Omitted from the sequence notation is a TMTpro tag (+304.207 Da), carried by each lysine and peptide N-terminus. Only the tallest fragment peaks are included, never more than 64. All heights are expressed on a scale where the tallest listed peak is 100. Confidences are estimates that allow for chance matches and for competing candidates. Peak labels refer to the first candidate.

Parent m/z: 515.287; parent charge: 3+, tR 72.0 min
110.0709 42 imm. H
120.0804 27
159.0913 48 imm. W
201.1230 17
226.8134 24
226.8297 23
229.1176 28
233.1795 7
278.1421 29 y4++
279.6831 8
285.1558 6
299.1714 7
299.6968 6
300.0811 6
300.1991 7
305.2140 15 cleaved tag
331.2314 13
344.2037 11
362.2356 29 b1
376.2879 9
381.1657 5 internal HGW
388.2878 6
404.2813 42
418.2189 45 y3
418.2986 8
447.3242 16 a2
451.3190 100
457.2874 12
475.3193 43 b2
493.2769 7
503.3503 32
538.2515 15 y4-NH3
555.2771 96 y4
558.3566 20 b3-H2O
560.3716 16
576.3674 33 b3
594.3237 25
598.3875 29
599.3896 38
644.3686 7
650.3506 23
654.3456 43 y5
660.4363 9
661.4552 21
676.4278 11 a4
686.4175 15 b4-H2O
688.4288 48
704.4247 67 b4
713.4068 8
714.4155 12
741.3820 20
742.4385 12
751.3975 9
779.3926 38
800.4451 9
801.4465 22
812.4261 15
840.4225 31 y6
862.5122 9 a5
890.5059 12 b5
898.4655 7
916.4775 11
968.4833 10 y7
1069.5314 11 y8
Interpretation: GITQWVHGWR
Chance of being right: 99%
Other possibilities: nothing close
PTMs: only the fixed ones
Share of listed intensity explained: 45%
Cleavages seen: 7 of 9
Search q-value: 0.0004
From protein: Ribonuclease H (rnhA, Q6MIM3)
Position in protein: 95-104
Organism: Bdellovibrio bacteriovorus
Observed mass: 1542.839 Da

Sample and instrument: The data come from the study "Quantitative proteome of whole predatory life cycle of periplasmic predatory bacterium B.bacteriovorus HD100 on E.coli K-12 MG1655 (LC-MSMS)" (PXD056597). Biological source: Bdellovibrio bacteriovorus HD100. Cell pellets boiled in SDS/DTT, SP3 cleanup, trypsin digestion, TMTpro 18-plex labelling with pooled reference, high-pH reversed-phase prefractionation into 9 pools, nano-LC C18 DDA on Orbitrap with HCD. Conditions of this sample: strain: HD100 and K-12 MG1655; material: cell pellet; genotype: wild type; medium: Ca/HEPES buffer. Digestion of the proteins employed trypsin. Data were collected on Orbitrap Fusion Lumos.